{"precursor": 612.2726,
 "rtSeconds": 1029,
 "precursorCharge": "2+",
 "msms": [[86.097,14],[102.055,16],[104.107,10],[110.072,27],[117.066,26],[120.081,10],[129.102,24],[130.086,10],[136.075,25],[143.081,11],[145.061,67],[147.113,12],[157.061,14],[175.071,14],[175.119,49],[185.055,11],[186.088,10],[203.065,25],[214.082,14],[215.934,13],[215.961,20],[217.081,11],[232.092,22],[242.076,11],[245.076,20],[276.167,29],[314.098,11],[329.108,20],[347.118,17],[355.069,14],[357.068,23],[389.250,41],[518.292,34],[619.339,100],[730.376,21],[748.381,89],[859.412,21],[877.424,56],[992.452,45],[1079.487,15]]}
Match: SGSDEETELTR (near certain, 99%)
Monoisotopic mass: 1222.5313 Da; Precursor error: -0.6 ppm; Bonds covered: 9 of 10; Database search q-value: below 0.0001; Species: Echinococcus multilocularis; Order taken from the database: S1-G2
Peak assignments: 175.12 [y1] | 276.17 [y2] | 389.25 [y3] | 518.29 [y4] | 619.34 [y5] | 748.38 [y6] | 877.42 [y7] | 992.45 [y8] | 1079.49 [y9] | 145.06 [b2] | 232.09 [b3] | 347.12 [b4] | 730.38 [y6-H2O] | 859.41 [y7-H2O] | 214.08 [b3-H2O] | 329.11 [b4-H2O] | 117.07 [a2] | 175.07 [int(SD-CO)] | 185.06 [int(SD-H2O)] | 203.07 [int(SD)] | 217.08 [int(DE-CO)] | 245.08 [int(DE)] | 86.10 [L/I immonium] | 102.06 [E immonium]

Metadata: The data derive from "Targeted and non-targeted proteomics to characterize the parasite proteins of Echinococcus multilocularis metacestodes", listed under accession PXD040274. The sample is from Echinococcus multilocularis. Recorded for this sample: material: metacestode vesicle tissue; method: nanoLC C18, Q Exactive, data-dependent label-free. Proteins were cut into peptides with trypsin. Ions fragmented via HCD.